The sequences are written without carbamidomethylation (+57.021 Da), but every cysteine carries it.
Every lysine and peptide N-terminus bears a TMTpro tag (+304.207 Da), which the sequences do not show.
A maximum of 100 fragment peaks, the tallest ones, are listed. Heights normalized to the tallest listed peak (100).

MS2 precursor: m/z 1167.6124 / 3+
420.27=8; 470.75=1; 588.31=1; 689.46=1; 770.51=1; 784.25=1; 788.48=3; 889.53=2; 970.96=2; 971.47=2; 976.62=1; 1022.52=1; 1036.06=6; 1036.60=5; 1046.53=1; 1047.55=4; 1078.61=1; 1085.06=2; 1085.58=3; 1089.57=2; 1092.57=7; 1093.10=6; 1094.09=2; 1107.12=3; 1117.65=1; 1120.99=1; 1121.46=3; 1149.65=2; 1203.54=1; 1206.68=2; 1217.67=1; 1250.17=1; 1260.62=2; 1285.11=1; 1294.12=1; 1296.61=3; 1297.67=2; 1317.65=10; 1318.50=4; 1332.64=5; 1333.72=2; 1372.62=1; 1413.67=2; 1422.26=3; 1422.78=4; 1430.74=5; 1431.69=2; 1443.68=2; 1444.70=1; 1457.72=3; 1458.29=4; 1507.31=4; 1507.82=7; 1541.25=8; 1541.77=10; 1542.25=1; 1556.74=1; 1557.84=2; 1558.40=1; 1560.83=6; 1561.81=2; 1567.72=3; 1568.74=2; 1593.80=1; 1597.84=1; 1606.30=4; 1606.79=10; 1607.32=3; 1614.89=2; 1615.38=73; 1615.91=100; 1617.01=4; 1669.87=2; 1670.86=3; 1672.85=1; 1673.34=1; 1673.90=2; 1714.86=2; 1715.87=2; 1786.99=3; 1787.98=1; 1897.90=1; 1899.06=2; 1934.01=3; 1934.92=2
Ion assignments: y14 1317.65 | y15 +L 1430.74 | y16 +H 1567.72 | y17 +F 1714.86 | y19^2 +LL 970.96 | y31^2 1541.77 | b1 +D 420.27 | b5 788.48 | b8 +TSA 1047.55 | b11 +LGD 1332.64 | b13 +LD 1560.83 | b14 +L 1673.90 | b15 +L 1786.99 | b16 +F 1934.01 | b17^2 +H 1036.06 | b18^2 +L 1092.57 | b20^2 +GG 1149.65 | b26^2 1422.26 | b28^2 +AV 1507.31 | b30^2 +TD 1615.38 | b30-18^2 1606.30 | y14 M+1 1318.50 | b11 M+1 1333.72 | y15 M+1 1431.69 | b13 M+1 1561.81 | y16 M+1 1568.74 | y17 M+1 1715.87 | b15 M+1 1787.98 | b16 M+1 1934.92
Putative IDs:
1) DPATVTSALGDLDLLFHLGGNSSGTVAVTDPR: 0.99
Modifications: only the fixed ones; Monoisotopic mass: 3499.8119 Da; Mass error: +1.0 ppm; Explained intensity: 45%; Cleavages seen: 14 of 31; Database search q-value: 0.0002; Protein's organism: Streptomyces formicae; Neutral mass: 3499.815 Da; Stretches of unproven order: P2-V5, T6-A8, L9-D11, L12-D13, N21-V26, A27-V28, T29-D30, P31-R32

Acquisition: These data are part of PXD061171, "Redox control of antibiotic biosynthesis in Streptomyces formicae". This one is from Streptomyces formicae. Recorded for this sample: material: whole-cell biomass; medium: SFM agar; time: 5 days growth. The digesting enzyme was trypsin. Instrument and fragmentation method: Orbitrap Eclipse, CID. Fragments were measured at unit resolution, so match them within 0.5 m/z.